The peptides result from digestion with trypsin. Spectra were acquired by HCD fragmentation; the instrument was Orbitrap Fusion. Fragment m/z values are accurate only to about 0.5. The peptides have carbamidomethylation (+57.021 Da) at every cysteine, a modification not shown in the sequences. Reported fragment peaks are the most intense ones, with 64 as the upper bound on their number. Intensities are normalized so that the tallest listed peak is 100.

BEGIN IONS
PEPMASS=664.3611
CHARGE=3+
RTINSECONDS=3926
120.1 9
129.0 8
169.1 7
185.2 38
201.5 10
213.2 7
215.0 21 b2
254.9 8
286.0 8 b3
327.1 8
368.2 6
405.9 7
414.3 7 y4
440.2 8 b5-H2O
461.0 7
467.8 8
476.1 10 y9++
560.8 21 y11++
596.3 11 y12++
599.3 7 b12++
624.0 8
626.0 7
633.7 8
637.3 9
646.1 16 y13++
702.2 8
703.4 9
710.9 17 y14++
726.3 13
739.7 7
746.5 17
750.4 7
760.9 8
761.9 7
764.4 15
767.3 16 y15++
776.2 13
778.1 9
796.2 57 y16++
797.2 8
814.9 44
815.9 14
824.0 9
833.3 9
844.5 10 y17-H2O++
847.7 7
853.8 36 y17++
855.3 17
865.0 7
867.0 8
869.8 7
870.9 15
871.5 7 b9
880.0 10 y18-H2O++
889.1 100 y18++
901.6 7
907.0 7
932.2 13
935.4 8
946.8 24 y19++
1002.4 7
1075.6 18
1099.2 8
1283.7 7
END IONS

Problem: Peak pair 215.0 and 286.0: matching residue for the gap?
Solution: Between the peaks lies a gap of 71.0, matching alanine (A), for which the residue mass is 71.0.

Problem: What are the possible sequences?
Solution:
1. VDADGNEVAGIRLPAVAAPR [99%]